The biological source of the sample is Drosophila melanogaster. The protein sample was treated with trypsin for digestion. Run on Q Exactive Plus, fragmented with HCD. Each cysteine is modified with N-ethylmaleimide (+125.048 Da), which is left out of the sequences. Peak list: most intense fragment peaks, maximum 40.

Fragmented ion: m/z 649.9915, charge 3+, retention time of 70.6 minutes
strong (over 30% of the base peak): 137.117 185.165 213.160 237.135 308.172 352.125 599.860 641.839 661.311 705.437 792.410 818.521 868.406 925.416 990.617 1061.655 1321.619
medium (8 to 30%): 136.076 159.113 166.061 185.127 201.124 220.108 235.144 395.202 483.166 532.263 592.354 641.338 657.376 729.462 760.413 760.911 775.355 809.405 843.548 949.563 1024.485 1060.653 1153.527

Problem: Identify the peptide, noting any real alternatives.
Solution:
1. IVSVNNPAEVTYEHGYR (0.99)

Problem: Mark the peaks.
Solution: Y immonium at 136.076; a2 at 185.165; b2 at 213.160; y3 at 395.202; y4 at 532.263; y5 at 661.311; y13^2 at 775.355; y15^2 at 868.406; y7 at 925.416; y8 at 1024.485; y9 at 1153.527; y11 at 1321.619

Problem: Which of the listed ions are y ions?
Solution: y3, y4, y5, y7, y8, y9, y11, y13 and y15.